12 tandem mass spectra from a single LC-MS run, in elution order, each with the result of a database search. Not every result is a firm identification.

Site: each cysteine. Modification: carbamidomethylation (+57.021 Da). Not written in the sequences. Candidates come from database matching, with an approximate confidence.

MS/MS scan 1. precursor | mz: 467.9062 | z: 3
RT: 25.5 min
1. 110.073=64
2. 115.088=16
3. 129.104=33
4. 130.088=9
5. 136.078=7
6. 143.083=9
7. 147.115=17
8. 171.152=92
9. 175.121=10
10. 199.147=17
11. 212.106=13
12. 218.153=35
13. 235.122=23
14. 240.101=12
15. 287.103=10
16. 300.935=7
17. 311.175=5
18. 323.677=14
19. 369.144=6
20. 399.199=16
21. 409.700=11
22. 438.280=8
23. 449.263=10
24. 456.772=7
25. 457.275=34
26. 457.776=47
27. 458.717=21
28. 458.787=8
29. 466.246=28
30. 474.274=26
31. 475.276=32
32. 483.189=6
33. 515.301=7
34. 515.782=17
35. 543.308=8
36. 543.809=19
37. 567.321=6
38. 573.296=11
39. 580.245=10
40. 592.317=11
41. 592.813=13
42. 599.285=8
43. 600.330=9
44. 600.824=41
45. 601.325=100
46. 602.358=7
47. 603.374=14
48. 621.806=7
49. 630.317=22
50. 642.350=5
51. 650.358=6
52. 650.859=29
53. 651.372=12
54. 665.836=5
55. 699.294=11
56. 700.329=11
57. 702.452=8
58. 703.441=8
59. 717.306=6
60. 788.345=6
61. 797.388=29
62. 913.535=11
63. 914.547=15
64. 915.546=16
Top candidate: AANDVIGN(+0.98)NSNRR
Estimated confidence: 0.80
Competing matches: AANDVIGNN(+0.98)SNRR (0.05)
Peak labels, taking the likeliest candidate: 115.088 -> a2; 143.083 -> b2; 175.121 -> y1; 240.101 -> b3-NH3; 323.677 -> y5(2+); 409.700 -> y7(2+); 466.246 -> y8(2+); 515.782 -> y9(2+); 573.296 -> y10(2+); 621.806 -> y11-NH3(2+); 630.317 -> y11(2+); 665.836 -> y12(2+)

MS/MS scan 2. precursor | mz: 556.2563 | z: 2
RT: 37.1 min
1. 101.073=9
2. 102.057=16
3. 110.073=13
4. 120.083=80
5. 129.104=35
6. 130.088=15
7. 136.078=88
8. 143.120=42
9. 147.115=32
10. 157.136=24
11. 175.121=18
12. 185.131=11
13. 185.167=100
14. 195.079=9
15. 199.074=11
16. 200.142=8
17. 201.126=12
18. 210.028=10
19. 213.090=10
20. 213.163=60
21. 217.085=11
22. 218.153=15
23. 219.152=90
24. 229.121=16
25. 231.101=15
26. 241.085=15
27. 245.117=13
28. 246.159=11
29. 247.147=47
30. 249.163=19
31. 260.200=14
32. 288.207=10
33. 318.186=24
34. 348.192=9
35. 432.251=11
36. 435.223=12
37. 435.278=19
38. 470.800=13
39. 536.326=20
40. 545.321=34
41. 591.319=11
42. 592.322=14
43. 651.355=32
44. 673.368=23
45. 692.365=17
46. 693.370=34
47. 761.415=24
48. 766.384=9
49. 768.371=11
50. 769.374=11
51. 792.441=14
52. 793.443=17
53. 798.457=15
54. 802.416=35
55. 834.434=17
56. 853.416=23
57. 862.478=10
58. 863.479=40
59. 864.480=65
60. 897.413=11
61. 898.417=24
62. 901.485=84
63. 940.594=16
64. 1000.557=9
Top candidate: EESDN(+0.98)TFLR
Estimated confidence: 0.98
Competing matches: none close
Calculated monoisotopic mass: 1110.4829 Da
Error: +13.6 ppm
Peak labels: 102.057 -> a1; 120.083 -> imm F; 175.121 -> y1; 231.101 -> a2; 241.085 -> b2-H2O; 288.207 -> y2; 435.278 -> y3; 536.326 -> y4; 651.355 -> y5; 766.384 -> y6; 853.416 -> y7

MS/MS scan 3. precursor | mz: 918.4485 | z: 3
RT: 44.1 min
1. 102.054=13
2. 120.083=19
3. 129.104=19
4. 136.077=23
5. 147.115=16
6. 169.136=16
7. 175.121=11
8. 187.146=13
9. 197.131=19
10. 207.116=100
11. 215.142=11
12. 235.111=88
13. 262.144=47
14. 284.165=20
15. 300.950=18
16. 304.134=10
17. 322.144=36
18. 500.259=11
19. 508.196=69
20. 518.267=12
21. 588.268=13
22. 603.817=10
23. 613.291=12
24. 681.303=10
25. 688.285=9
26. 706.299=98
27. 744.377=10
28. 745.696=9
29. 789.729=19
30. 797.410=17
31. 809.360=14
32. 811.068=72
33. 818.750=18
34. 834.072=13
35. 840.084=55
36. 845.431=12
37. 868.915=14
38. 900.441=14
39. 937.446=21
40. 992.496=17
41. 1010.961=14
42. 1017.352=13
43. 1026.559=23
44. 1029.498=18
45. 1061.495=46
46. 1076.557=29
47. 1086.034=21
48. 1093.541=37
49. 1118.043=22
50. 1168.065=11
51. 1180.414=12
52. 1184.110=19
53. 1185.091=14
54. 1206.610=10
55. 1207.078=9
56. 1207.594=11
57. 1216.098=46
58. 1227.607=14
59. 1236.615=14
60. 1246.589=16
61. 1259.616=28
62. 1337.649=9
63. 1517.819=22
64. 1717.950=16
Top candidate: SFSPVITM(+15.99)HTEGNEITFTRPNDDK via the M+1 peak
Estimated confidence: 0.99
Competing matches: none close
Calculated monoisotopic mass: 2751.2810 Da
Peak labels: 120.083 -> imm F; 129.104 -> y1-H2O; 147.115 -> y1; 169.136 -> int. PV-CO; 187.146 -> int. IT-CO; 197.131 -> int. PV; 207.116 -> a2; 215.142 -> int. IT; 235.111 -> b2; 262.144 -> y2; 284.165 -> int. SPV; 304.134 -> b3-H2O; 322.144 -> b3; 500.259 -> b5-H2O; 518.267 -> b5; 588.268 -> y5; 603.817 -> y10(2+); 744.377 -> y6; 811.068 -> y21(3+); 840.084 -> y22(3+); 845.431 -> y7; 868.915 -> y15(2+); 937.446 -> y16(2+); 992.496 -> y8; 1010.961 -> y17(2+); 1029.498 -> y18-CH4SO(2+); 1061.495 -> y18(2+); 1086.034 -> y19-CH4SO(2+); 1093.541 -> y9; 1118.043 -> y19(2+); 1206.610 -> y10; 1207.078 -> y21-H2O(2+); 1207.594 -> y21-NH3(2+); 1216.098 -> y21(2+); 1227.607 -> y22-CH4SO(2+); 1246.589 -> b11; 1259.616 -> y22(2+)

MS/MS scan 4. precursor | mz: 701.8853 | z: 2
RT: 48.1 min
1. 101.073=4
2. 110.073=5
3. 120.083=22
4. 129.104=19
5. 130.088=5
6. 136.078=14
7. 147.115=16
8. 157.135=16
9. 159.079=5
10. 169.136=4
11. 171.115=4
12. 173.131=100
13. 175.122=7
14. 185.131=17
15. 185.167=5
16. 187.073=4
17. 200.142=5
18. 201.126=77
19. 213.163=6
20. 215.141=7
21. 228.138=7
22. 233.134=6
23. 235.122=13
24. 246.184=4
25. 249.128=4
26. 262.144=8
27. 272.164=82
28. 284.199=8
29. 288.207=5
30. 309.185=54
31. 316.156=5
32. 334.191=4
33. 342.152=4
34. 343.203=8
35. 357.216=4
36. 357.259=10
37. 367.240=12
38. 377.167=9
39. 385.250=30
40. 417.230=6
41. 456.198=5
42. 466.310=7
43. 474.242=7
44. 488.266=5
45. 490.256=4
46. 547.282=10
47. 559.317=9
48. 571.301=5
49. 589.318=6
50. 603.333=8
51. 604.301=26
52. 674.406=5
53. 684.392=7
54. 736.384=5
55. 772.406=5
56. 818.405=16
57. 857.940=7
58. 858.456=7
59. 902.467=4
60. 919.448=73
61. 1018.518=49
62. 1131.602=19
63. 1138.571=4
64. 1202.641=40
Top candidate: TVALVTDVGGIDDK
Estimated confidence: 0.99
Competing matches: none close
Calculated monoisotopic mass: 1401.7351 Da
Error: +14.9 ppm
Termini: one end was not made by the enzyme
Peak labels: 129.104 -> y1-H2O; 130.088 -> y1-NH3; 147.115 -> y1; 157.135 -> int. AL-CO; 171.115 -> int. VA; 173.131 -> a2; 185.131 -> int. AL; 185.167 -> int. LV-CO; 201.126 -> b2; 213.163 -> int. LV; 228.138 -> int. GGI; 262.144 -> y2; 272.164 -> b3; 284.199 -> int. VAL; 316.156 -> int. VTD; 367.240 -> b4-H2O; 385.250 -> b4; 466.310 -> b5-H2O; 490.256 -> y4; 547.282 -> y5; 604.301 -> y6; 818.405 -> y8; 919.448 -> y9; 1018.518 -> y10; 1131.602 -> y11; 1202.641 -> y12

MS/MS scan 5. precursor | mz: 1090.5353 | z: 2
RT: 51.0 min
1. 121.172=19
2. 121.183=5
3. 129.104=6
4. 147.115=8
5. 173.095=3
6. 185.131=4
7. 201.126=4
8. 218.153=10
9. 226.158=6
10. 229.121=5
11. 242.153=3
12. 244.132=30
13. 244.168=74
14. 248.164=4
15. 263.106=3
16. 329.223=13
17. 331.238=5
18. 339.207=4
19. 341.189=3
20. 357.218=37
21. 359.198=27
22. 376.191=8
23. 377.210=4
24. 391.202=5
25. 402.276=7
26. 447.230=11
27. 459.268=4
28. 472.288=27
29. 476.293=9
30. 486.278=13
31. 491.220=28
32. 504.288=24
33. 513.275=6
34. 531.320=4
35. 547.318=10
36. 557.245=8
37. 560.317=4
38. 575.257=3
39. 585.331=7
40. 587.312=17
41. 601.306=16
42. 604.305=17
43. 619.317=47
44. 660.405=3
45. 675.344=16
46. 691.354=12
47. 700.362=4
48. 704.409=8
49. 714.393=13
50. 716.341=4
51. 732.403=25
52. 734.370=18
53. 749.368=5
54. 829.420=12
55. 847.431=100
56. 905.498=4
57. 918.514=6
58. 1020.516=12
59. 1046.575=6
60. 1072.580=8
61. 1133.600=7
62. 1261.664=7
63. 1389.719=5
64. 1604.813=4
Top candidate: ELANM(+15.99)SQQQIDTICEAIAK via the M+1 peak
Estimated confidence: 0.90
Competing matches: none close
Calculated monoisotopic mass: 2178.0297 Da
Peak labels: 129.104 -> y1-H2O; 147.115 -> y1; 201.126 -> y2-NH3; 218.153 -> y2; 331.238 -> y3; 402.276 -> y4; 531.320 -> y5; 557.245 -> b5-H2O; 575.257 -> b5; 691.354 -> y6; 1020.516 -> y9; 1133.600 -> y10; 1261.664 -> y11; 1389.719 -> y12; 1604.813 -> y14

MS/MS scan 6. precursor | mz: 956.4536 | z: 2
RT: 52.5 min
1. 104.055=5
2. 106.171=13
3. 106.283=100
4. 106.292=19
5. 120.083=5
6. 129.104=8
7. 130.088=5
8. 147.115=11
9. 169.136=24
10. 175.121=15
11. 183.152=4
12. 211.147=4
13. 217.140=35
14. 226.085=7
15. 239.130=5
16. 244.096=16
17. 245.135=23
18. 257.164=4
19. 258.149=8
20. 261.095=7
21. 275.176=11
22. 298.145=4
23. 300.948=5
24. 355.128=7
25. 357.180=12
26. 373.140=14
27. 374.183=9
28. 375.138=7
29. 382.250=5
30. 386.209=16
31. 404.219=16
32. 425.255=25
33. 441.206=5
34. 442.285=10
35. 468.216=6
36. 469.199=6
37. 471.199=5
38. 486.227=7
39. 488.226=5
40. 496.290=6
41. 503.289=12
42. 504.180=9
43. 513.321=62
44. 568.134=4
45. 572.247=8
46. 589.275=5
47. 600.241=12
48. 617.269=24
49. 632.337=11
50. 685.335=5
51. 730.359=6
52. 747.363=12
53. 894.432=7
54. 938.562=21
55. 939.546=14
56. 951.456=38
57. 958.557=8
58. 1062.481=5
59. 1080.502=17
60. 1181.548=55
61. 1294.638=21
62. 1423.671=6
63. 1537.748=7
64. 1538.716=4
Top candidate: LMENEITEGFDEVEQK via the M+1 peak
Estimated confidence: 0.99
Competing matches: none close
Calculated monoisotopic mass: 1909.8615 Da
Peak labels: 104.055 -> imm M; 120.083 -> imm F; 129.104 -> y1-H2O; 130.088 -> y1-NH3; 147.115 -> y1; 217.140 -> a2; 226.085 -> int. EN-H2O; 244.096 -> int. EN; 245.135 -> b2; 257.164 -> y2-H2O; 258.149 -> y2-NH3; 261.095 -> int. ME; 275.176 -> y2; 355.128 -> int. ENE-H2O; 357.180 -> int. NEI; 373.140 -> int. ENE; 374.183 -> b3; 375.138 -> int. MEN; 386.209 -> y3-H2O; 404.219 -> y3; 471.199 -> b4-NH3; 486.227 -> int. ENEI; 488.226 -> b4; 503.289 -> y4; 504.180 -> int. MENE; 589.275 -> a5; 600.241 -> b5-NH3; 617.269 -> b5; 632.337 -> y5; 730.359 -> b6; 747.363 -> y6; 894.432 -> y7; 951.456 -> y8; 1062.481 -> y9-H2O; 1080.502 -> y9; 1181.548 -> y10; 1294.638 -> y11; 1423.671 -> y12

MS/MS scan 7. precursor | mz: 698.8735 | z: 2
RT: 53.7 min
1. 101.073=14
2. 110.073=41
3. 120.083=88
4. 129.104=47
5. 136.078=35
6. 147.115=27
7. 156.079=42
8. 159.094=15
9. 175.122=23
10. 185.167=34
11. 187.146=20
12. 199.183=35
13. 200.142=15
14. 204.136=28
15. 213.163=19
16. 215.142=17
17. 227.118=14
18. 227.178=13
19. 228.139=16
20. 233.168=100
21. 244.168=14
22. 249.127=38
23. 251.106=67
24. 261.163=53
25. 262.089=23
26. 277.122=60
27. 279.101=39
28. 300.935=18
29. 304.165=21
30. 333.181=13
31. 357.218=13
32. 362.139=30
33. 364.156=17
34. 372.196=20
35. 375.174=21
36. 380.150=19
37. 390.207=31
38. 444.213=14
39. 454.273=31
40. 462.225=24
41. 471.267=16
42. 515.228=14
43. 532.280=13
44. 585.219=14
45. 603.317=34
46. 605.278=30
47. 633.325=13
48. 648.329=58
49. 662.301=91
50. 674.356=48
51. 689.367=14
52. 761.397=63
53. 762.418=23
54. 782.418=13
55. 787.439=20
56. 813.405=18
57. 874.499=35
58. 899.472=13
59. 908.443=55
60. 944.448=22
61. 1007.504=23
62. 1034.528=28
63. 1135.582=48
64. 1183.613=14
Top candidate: IFTCLLSVEEGK via the M+1 peak
Estimated confidence: 0.99
Competing matches: none close
Calculated monoisotopic mass: 1394.7116 Da
Peak labels: 120.083 -> imm F; 129.104 -> y1-H2O; 147.115 -> y1; 204.136 -> y2; 233.168 -> a2; 261.163 -> b2; 333.181 -> y3; 375.174 -> int. TCL; 444.213 -> y4-H2O; 462.225 -> y4; 648.329 -> y6; 689.367 -> precursor-H2O(2+); 874.499 -> y8; 1034.528 -> y9; 1135.582 -> y10

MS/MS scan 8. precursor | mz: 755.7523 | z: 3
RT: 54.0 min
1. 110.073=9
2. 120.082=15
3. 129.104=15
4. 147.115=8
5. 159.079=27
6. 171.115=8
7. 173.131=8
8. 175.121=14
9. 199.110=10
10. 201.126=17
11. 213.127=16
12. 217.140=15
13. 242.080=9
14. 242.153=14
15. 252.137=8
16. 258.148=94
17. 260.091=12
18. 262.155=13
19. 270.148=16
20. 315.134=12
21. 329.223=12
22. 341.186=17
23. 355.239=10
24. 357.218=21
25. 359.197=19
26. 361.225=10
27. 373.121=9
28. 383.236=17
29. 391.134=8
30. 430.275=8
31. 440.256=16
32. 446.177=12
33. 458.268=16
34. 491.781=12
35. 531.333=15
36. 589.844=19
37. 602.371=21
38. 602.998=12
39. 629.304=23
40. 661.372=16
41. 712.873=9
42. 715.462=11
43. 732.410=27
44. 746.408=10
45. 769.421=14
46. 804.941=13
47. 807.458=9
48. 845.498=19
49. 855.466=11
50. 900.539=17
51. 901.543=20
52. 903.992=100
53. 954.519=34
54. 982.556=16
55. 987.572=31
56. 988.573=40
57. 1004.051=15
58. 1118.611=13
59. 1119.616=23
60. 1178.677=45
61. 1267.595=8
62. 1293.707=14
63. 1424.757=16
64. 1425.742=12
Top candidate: TGVVTPTAIMDPVHLAGTTVQR via the M+1 peak
Estimated confidence: 0.99
Competing matches: none close
Calculated monoisotopic mass: 2263.1995 Da
Peak labels: 110.073 -> imm H; 159.079 -> b2; 171.115 -> int. TP-CO; 173.131 -> int. VT-CO; 175.121 -> y1; 199.110 -> int. TP; 201.126 -> int. VT; 242.153 -> int. LAG; 252.137 -> int. PTA-H2O; 258.148 -> b3; 270.148 -> int. PTA; 329.223 -> a4; 357.218 -> b4; 359.197 -> int. GTTV; 383.236 -> int. PTAI; 430.275 -> a5; 440.256 -> b5-H2O; 458.268 -> b5; 491.781 -> y9(2+); 589.844 -> y11(2+); 629.304 -> int. PTAIMD; 661.372 -> y6; 712.873 -> y13(2+); 732.410 -> y7; 769.421 -> y14(2+); 804.941 -> y15(2+); 845.498 -> y8; 855.466 -> y16(2+); 903.992 -> y17(2+); 954.519 -> y18(2+); 982.556 -> y9; 1004.051 -> y19(2+); 1178.677 -> y11; 1293.707 -> y12; 1424.757 -> y13

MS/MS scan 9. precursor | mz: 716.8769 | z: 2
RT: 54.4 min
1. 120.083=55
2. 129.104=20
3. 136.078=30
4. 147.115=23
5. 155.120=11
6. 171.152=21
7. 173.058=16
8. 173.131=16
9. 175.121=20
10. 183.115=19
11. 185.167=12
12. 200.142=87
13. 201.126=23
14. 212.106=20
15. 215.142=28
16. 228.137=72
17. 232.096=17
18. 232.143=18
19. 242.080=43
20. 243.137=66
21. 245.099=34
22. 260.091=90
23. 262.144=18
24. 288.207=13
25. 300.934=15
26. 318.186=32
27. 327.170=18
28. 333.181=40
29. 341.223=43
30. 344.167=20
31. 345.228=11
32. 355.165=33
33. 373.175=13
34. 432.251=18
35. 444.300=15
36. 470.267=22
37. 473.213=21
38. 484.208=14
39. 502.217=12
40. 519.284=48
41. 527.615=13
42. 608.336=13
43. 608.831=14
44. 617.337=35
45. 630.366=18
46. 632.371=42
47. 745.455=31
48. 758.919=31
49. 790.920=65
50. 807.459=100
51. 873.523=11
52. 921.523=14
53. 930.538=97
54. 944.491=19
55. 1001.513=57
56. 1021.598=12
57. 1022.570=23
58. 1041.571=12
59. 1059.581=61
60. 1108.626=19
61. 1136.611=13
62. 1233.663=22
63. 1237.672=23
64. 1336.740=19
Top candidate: DGSLEGQILSVADK via the M+1 peak
Estimated confidence: 0.99
Competing matches: none close
Calculated monoisotopic mass: 1430.7253 Da
Peak labels: 129.104 -> y1-H2O; 147.115 -> y1; 173.058 -> b2; 232.096 -> a3; 242.080 -> b3-H2O; 260.091 -> b3; 262.144 -> y2; 333.181 -> y3; 355.165 -> b4-H2O; 373.175 -> b4; 432.251 -> y4; 484.208 -> b5-H2O; 502.217 -> b5; 519.284 -> y5; 632.371 -> y6; 745.455 -> y7; 873.523 -> y8; 930.538 -> y9; 1041.571 -> y10-H2O; 1059.581 -> y10

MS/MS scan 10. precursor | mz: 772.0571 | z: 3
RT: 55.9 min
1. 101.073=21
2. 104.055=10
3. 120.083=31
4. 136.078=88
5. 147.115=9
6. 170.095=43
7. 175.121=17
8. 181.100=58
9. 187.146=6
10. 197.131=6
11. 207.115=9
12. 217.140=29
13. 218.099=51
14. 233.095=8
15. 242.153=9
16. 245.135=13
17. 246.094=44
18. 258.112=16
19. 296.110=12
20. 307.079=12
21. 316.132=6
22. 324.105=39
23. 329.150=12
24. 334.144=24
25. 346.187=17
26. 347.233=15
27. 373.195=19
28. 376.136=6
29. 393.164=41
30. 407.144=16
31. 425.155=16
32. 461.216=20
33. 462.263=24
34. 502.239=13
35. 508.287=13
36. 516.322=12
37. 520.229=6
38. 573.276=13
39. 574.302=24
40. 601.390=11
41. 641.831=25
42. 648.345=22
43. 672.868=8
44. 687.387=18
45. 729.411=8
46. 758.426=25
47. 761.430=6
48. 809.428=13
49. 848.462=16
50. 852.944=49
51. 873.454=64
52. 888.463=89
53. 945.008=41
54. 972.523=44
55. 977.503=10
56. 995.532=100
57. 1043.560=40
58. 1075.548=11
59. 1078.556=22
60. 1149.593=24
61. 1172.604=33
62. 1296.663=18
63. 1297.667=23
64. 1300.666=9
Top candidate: YCTIASCITLDVERDELVR via the M+1 peak
Estimated confidence: 0.99
Competing matches: none close
Calculated monoisotopic mass: 2312.1141 Da
Peak labels: 136.078 -> imm Y; 175.121 -> y1; 296.110 -> a2; 324.105 -> b2; 407.144 -> b3-H2O; 425.155 -> b3; 508.287 -> y8(2+); 516.322 -> y4; 520.229 -> b4-H2O; 672.868 -> y11(2+); 729.411 -> y12(2+); 809.428 -> y13(2+); 852.944 -> y14(2+); 888.463 -> y15(2+); 945.008 -> y16(2+); 995.532 -> y17(2+); 1075.548 -> y18(2+)

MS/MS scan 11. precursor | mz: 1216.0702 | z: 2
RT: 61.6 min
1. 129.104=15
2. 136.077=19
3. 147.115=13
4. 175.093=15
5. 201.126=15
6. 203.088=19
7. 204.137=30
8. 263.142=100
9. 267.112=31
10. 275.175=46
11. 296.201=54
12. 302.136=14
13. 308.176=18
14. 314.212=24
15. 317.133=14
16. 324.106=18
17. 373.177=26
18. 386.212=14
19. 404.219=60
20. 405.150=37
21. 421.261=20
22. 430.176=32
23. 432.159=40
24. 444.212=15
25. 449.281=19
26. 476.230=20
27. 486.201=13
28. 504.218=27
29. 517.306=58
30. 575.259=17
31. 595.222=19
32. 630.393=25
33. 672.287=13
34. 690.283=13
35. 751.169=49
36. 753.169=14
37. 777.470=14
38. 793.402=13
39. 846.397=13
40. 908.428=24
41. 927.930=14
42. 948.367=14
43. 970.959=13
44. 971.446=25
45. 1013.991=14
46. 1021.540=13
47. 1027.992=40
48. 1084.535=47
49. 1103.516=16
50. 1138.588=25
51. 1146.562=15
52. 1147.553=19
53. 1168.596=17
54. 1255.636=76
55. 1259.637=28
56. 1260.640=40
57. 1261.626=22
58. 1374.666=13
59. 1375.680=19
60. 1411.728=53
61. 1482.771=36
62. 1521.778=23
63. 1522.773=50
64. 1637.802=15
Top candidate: AMSDVADEEAGVSFDEFIIEAGK via the M+1 peak
Estimated confidence: 0.99
Competing matches: none close
Calculated monoisotopic mass: 2429.0944 Da
Peak labels: 129.104 -> y1-H2O; 147.115 -> y1; 175.093 -> a2; 203.088 -> b2; 204.137 -> y2; 275.175 -> y3; 302.136 -> int. SDV; 373.177 -> int. SDVA; 386.212 -> y4-H2O; 404.219 -> y4; 405.150 -> b4; 504.218 -> b5; 517.306 -> y5; 575.259 -> b6; 630.393 -> y6; 690.283 -> b7; 948.367 -> b9; 1021.540 -> y9; 1168.596 -> y10; 1255.636 -> y11; 1411.728 -> y13; 1482.771 -> y14

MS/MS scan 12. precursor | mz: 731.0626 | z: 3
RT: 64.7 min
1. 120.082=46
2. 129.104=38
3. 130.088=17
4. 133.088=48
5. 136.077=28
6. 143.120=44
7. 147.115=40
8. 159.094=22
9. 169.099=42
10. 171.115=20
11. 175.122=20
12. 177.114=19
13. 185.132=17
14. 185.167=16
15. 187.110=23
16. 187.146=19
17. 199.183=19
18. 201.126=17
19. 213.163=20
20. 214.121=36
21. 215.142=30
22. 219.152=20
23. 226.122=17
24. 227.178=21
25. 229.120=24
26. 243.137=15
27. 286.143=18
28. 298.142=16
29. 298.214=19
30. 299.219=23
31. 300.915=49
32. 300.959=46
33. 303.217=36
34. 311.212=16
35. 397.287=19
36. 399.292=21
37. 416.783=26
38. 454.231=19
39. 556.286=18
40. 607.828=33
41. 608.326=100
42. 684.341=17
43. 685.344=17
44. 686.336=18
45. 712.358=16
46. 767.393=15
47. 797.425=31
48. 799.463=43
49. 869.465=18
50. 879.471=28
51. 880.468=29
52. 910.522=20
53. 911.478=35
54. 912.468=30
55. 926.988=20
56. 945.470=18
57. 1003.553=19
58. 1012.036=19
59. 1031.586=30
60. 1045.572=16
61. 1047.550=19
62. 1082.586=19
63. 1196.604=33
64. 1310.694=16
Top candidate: PAGIDQETLDQIIEHLDKR
Estimated confidence: 0.99
Competing matches: none close
Calculated monoisotopic mass: 2190.1281 Da
Error: +17.3 ppm
Termini: one end was not made by the enzyme
Peak labels: 169.099 -> b2; 175.122 -> y1; 226.122 -> b3; 303.217 -> y2; 454.231 -> b5; 797.425 -> y6; 869.465 -> y14(2+); 910.522 -> y7; 926.988 -> y15(2+); 1012.036 -> y17(2+); 1047.550 -> y18(2+)

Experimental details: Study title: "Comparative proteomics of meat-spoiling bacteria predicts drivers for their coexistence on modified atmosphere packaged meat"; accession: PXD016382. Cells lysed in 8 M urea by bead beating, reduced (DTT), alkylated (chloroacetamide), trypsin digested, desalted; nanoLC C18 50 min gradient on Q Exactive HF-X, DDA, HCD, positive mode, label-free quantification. Experimental condition: material: bacterial cells; medium: meat simulation medium; time: exponential growth phase. The protease used was trypsin. MS instrument: Q Exactive HF-X | fragmentation: HCD.